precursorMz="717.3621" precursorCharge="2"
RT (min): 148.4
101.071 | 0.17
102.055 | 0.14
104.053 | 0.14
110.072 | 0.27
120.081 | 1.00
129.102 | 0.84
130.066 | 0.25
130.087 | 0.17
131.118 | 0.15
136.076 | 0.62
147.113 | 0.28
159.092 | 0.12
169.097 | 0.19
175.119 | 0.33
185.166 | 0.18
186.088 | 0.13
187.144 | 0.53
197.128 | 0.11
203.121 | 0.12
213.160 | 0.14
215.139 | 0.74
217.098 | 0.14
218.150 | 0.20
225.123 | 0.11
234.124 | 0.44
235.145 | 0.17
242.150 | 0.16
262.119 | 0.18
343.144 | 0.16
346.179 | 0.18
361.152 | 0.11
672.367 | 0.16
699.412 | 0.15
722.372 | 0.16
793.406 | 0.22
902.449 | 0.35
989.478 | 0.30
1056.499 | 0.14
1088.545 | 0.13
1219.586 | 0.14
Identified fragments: 175.119 y1+ +R; 902.449 y8+; 989.478 y9+ +S; 1088.545 y10+ +V; 1219.586 y11+ +M; 215.139 b2+ +TL; 346.179 b3+ +M; 197.128 b2-H2O+; 1056.499 b11-NH3+; 187.144 a2+; 104.053 immonium M; 159.092 immonium W
Possible sequences: {"TLMVSPATASNWR": 0.90}
Theoretical neutral mass: 1432.7133 Da
Precursor error: -2.5 ppm
Matched intensity: 31%
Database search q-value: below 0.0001
Species: Bordetella bronchiseptica
Residues the ladder does not order: T1-L2, P6-W12

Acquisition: The specimen is from Bordetella bronchiseptica. The study examines how Bordetella species cope with copper excess. Bacteria grown in Stainer-Scholte medium with or without 2 mM CuSO4 were analysed by shotgun proteomics of soluble and insoluble fractions to find copper-induced proteins. Conditions of this sample: material: cells; medium: Stainer-Scholte medium. Proteins were cut into peptides with trypsin. Recorded on Q Exactive.